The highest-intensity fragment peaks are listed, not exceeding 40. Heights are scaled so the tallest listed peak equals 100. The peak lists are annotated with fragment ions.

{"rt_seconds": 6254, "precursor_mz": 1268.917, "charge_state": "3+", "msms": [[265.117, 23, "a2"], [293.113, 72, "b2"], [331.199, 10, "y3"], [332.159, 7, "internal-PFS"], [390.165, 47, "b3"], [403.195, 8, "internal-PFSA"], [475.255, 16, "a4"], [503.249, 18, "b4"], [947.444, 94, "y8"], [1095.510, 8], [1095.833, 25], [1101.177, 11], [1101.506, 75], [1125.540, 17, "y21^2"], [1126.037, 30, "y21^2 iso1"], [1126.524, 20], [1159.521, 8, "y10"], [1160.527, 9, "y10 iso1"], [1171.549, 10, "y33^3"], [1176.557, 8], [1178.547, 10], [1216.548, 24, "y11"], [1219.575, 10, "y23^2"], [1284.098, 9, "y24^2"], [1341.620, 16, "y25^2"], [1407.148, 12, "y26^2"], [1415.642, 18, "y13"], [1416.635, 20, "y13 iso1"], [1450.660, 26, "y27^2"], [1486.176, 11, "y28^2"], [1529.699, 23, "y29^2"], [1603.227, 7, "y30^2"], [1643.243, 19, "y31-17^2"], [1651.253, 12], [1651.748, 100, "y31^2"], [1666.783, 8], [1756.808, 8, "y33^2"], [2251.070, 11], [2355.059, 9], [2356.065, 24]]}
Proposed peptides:
1. YEPIPFSASMN(+0.98)ESTPTGITDHIAQGPDPNFEESPK (85%)
2. YEPIPFSASMNESTPTGITDHIAQ(+0.98)GPDPNFEESPK (10%)
Localization is not certain.
Matched intensity: 75%
Cleavages seen: 17 of 34
Organism: Cricetulus griseus
Observed mass: 3803.729 Da

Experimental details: Sample: Cricetulus griseus. The enzyme used for digestion was trypsin. These are HCD spectra acquired on Orbitrap Eclipse.